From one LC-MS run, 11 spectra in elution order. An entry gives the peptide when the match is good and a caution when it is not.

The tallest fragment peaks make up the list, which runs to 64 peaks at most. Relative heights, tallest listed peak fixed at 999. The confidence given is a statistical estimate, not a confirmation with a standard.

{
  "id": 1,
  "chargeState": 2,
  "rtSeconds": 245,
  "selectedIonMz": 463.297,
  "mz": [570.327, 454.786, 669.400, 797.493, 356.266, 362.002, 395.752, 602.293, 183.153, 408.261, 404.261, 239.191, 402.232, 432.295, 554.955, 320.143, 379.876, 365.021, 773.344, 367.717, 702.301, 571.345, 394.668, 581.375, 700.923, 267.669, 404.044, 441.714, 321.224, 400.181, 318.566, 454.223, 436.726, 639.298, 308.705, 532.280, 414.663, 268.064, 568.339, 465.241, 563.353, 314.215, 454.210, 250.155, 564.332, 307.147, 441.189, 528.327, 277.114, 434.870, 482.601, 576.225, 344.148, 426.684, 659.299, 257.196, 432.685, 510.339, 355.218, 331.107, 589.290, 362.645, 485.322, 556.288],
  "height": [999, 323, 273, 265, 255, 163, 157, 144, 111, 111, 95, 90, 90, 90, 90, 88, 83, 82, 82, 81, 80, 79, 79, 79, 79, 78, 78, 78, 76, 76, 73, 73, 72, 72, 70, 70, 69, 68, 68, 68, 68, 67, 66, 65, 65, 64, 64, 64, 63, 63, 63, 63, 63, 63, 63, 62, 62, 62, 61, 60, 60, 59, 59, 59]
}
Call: KKVPAGPKT - 0.99
Fragment assignments: {"402.232": "y4", "570.327": "y6", "669.400": "y7", "797.493": "y8", "257.196": "b2", "356.266": "b3", "581.375": "b6", "454.786": "precursor-17^2+"}

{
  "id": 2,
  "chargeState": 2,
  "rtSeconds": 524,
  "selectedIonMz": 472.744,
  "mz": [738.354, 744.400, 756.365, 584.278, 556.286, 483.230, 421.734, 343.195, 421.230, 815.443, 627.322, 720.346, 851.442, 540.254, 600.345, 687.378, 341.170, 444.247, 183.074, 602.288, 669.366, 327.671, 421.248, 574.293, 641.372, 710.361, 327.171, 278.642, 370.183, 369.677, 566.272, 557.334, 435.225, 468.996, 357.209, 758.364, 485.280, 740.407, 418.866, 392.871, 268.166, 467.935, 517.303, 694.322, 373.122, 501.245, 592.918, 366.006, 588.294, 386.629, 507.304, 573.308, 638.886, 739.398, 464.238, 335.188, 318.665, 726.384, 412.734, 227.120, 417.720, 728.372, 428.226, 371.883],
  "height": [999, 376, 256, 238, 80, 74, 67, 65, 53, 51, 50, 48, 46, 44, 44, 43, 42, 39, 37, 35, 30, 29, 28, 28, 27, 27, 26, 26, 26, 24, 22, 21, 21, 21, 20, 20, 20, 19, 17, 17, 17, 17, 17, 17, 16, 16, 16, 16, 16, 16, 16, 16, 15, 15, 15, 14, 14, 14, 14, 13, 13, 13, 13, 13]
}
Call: EAGSRTPGLG - 0.99
Fragment assignments: {"343.195": "y4", "444.247": "y5", "600.345": "y6", "687.378": "y7", "744.400": "y8", "815.443": "y9", "501.245": "b5", "602.288": "b6", "756.365": "b8", "435.225": "b9^2+", "669.366": "y7-18", "335.188": "y7-18^2+", "726.384": "y8-18", "183.074": "b2-18", "483.230": "b5-18", "584.278": "b6-18", "341.170": "b7-18^2+", "738.354": "b8-18", "369.677": "b8-18^2+", "851.442": "b9-18", "574.293": "a6", "728.372": "a8", "464.238": "precursor-17^2+", "268.166": "int(PGL)"}

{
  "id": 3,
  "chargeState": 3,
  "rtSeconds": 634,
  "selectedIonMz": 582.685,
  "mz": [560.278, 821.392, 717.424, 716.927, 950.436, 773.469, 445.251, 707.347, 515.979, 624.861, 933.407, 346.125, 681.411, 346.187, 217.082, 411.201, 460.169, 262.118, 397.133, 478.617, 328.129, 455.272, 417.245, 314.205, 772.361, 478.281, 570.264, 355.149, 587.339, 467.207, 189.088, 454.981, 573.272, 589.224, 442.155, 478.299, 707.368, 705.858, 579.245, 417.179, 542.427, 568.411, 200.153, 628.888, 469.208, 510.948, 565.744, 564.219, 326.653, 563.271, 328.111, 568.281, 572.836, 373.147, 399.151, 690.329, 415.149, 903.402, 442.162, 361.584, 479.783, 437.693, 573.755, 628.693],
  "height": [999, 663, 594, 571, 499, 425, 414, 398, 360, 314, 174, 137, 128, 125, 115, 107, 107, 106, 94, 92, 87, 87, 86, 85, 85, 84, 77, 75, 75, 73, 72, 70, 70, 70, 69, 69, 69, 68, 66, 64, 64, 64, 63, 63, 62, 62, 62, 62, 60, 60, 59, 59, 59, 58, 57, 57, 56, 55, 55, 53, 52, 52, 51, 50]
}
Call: SLLALYKGKKERPRS - 0.90
Fragment assignments: {"624.861": "y10^2+", "681.411": "y11^2+", "716.927": "y12^2+", "773.469": "y13^2+", "515.979": "y13^3+", "314.205": "b3", "717.424": "y12^2+ isotope"}

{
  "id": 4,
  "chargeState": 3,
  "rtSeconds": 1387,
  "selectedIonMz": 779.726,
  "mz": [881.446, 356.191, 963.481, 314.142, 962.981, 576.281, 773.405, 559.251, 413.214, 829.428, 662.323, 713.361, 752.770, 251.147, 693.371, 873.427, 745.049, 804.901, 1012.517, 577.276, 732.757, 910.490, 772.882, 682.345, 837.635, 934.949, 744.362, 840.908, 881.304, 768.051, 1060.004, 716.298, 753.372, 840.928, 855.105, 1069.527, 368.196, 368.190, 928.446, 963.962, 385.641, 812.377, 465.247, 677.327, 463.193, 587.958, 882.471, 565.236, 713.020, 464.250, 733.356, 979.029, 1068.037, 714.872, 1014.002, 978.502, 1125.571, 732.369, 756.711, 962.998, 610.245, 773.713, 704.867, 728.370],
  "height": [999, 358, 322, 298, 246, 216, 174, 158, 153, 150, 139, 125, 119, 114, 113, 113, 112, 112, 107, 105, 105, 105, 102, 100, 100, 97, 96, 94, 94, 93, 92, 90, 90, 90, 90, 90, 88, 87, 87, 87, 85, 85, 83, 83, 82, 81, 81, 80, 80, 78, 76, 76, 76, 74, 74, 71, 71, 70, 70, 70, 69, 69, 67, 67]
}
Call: AGGQVYPGEASRVSVADHSLHLS - 0.90
Fragment assignments: {"356.191": "y3", "693.371": "y6", "978.502": "y9", "881.446": "y17^2+", "962.981": "y18^2+", "1012.517": "y19^2+", "314.142": "b4", "413.214": "b5", "576.281": "b6", "934.949": "b19^2+", "1060.004": "b21^2+", "1068.037": "y20-17^2+", "559.251": "b6-17", "773.713": "precursor-18^3+", "963.481": "y18^2+ isotope"}

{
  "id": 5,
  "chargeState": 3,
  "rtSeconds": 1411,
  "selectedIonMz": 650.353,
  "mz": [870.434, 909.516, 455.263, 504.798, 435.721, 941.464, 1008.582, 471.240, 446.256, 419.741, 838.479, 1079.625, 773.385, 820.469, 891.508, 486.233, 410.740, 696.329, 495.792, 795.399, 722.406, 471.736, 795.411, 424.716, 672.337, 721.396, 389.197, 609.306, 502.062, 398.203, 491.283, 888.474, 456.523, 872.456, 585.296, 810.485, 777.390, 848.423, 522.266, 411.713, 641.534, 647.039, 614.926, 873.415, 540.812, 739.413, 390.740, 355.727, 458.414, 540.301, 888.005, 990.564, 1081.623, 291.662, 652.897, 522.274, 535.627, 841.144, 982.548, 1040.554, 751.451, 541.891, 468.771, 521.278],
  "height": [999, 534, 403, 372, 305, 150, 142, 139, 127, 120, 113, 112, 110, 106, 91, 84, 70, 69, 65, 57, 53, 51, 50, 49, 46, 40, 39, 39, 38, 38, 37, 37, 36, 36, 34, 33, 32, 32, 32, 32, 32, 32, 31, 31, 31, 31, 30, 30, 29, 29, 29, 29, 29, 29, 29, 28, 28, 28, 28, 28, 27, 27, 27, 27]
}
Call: EPVRVSAVAVAPTSVHSSVG - 0.90
Fragment assignments: {"486.233": "y5", "585.296": "y6", "672.337": "y7", "773.385": "y8", "870.434": "y9", "435.721": "y9^2+", "941.464": "y10", "471.240": "y10^2+", "1040.554": "y11", "739.413": "b7", "838.479": "b8", "419.741": "b8^2+", "909.516": "b9", "455.263": "b9^2+", "1008.582": "b10", "504.798": "b10^2+", "1079.625": "b11", "721.396": "b7-18", "820.469": "b8-18", "410.740": "b8-18^2+", "891.508": "b9-18", "446.256": "b9-18^2+", "990.564": "b10-18", "495.792": "b10-18^2+", "810.485": "a8", "522.266": "int(PTSVH)", "609.306": "int(PTSVHS)"}

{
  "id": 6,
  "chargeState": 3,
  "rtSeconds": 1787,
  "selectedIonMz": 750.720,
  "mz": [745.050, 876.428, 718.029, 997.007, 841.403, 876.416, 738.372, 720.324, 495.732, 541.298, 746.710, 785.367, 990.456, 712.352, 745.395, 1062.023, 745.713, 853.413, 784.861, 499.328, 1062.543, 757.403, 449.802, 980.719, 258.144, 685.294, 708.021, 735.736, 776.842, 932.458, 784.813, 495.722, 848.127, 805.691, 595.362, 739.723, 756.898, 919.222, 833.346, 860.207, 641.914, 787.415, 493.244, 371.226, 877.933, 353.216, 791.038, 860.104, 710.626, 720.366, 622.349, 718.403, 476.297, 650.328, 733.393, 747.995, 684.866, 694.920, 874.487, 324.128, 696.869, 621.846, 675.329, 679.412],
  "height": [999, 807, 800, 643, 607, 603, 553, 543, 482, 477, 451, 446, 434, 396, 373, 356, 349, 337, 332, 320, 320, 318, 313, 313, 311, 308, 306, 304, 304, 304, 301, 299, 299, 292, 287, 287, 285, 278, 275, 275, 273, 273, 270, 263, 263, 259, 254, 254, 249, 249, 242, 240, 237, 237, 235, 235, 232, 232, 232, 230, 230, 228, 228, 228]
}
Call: KELKAIQYGASAHDWMFRV - 0.90
Fragment assignments: {"738.372": "y5", "990.456": "y7", "495.732": "y7^2+", "720.324": "y12^2+", "876.416": "y15^2+", "997.007": "y17^2+", "708.021": "y18^3+", "258.144": "b2", "371.226": "b3", "499.328": "b4", "756.898": "b14^2+", "353.216": "b3-18", "621.846": "b12-18^2+", "745.050": "precursor-17^3+", "324.128": "int(AHD)", "622.349": "b12-18^2+ isotope", "757.403": "b14^2+ isotope"}

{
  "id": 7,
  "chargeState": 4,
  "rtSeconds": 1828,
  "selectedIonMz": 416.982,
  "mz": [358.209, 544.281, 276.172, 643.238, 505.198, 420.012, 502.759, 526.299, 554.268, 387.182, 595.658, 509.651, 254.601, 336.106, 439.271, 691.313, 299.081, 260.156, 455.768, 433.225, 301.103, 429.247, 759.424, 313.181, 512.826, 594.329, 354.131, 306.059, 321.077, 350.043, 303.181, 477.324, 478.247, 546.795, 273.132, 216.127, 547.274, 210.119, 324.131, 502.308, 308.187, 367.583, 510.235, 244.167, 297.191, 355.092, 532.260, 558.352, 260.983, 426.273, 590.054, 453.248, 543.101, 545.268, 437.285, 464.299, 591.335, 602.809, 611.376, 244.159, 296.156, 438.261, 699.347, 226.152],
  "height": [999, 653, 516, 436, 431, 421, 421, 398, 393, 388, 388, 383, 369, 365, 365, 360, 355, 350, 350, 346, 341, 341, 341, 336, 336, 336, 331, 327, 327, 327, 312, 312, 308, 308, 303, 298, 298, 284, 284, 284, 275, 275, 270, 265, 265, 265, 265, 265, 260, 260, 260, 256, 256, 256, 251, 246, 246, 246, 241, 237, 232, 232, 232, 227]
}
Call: SKPIFAKMAFWNPK - 0.90
Fragment assignments: {"244.167": "y2", "358.209": "y3", "544.281": "y4", "546.795": "y9^2+", "426.273": "b4", "502.759": "y8-17^2+", "296.156": "b3-17"}

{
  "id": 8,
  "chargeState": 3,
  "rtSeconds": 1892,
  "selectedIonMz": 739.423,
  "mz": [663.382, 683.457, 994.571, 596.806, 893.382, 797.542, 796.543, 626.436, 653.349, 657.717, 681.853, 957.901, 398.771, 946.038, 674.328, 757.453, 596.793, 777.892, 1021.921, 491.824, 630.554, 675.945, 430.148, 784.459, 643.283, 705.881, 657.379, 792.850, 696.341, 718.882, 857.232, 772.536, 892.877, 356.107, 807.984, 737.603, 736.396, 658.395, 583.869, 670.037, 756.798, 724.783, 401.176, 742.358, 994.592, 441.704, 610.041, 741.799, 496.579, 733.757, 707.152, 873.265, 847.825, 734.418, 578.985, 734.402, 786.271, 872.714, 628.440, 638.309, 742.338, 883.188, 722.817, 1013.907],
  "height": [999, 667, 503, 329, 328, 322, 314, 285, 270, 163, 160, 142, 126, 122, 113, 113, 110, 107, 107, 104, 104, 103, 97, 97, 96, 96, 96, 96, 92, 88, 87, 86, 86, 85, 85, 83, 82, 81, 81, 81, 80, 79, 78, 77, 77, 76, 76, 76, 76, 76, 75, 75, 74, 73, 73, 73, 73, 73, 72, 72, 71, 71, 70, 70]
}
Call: DIPSYKWKTDSVIGPIRLK - 0.90
Fragment assignments: {"626.436": "y5", "683.457": "y6", "796.543": "y7", "398.771": "y7^2+", "491.824": "y9^2+", "946.038": "y16^2+", "994.571": "y17^2+", "663.382": "y17^3+", "797.542": "y7 isotope"}

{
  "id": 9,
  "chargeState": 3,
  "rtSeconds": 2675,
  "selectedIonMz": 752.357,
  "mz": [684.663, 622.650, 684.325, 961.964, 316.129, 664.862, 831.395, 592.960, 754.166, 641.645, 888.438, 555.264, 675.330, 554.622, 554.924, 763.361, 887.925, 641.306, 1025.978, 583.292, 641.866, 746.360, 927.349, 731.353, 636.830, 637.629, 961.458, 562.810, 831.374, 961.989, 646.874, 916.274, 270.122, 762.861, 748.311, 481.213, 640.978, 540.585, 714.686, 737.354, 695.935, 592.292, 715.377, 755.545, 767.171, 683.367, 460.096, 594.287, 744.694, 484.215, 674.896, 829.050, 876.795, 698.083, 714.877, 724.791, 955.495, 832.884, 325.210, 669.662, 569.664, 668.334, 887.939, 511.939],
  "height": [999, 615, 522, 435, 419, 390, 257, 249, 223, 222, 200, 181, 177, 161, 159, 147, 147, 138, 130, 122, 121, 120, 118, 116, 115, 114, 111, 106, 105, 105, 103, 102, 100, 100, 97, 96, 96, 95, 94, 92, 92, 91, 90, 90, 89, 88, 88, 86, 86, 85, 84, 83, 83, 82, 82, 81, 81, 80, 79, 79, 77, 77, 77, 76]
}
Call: [Gln->pyro-Glu]-QYDPHTSDGRTAIVHLFEW - 0.90
Fragment assignments: {"481.213": "y3", "594.287": "y4", "731.353": "y5", "664.862": "y11^2+", "622.650": "y16^3+", "927.349": "b8", "762.861": "b14^2+", "831.395": "b15^2+", "887.925": "b16^2+", "961.458": "b17^2+", "1025.978": "b18^2+", "316.129": "y2-18", "746.360": "precursor-18^3+", "763.361": "b14^2+ isotope"}

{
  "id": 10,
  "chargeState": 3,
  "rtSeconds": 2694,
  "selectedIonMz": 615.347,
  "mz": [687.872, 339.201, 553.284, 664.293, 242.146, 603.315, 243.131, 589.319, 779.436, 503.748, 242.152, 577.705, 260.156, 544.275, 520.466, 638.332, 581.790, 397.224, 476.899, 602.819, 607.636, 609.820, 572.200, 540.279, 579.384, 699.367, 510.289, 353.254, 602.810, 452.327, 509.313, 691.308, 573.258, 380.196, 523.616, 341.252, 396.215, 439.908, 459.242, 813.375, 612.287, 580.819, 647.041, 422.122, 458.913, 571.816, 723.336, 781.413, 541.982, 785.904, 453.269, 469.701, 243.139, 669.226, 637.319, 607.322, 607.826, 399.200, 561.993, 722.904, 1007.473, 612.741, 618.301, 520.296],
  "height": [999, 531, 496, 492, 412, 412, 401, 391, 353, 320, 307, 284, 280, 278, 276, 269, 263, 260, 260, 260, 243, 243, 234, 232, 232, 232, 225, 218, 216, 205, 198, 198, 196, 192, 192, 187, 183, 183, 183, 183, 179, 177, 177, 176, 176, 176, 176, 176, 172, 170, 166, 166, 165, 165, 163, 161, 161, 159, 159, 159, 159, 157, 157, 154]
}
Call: VGSYQEKVDVVLGPIQL - 0.90
Fragment assignments: {"260.156": "y2", "664.293": "b6", "503.748": "b9^2+", "553.284": "b10^2+", "602.810": "b11^2+", "687.872": "b13^2+", "242.152": "y2-18", "243.131": "y2-17", "453.269": "y4-17", "510.289": "y5-17", "544.275": "b10-18^2+", "339.201": "int(PIQ)"}

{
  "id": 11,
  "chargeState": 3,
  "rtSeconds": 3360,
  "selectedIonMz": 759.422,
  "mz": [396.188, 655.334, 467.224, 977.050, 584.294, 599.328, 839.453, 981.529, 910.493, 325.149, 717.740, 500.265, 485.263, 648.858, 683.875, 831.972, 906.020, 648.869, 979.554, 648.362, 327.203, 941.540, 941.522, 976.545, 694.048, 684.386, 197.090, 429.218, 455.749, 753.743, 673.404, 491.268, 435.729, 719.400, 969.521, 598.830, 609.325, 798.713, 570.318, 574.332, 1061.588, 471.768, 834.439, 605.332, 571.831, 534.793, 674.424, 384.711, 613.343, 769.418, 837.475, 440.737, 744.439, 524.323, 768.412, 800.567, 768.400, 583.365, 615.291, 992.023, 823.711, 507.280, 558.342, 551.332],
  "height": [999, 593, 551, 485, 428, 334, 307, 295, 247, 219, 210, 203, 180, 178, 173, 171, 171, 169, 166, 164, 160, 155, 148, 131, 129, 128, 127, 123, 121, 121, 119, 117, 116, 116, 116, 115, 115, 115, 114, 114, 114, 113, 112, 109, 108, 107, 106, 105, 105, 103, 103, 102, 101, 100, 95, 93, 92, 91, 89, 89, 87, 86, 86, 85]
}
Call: DIVNVNIAAASLMVHIVLPGMV - 0.60 or something unlisted - 0.40
Fragment assignments: {"648.362": "y12^2+", "683.875": "y13^2+", "719.400": "y14^2+", "655.334": "b6", "768.412": "b7", "839.453": "b8", "910.493": "b9", "981.529": "b10", "977.050": "b19-18^2+", "753.743": "precursor-17^3+", "327.203": "int(IVN)", "648.858": "y12^2+ isotope", "648.869": "y12^2+ isotope"}

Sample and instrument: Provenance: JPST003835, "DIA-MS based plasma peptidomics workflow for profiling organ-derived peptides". The sample comes from Mus musculus. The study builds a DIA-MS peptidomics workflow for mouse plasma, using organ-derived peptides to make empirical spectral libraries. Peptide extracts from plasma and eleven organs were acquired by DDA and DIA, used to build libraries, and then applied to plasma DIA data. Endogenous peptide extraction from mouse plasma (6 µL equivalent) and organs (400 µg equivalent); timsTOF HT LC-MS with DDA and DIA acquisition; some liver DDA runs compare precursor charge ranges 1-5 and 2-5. The sample: material: pancreas; extract: endogenous peptide extract. Prep note: protease digestion skipped. The mass spectrometer was timsTOF HT.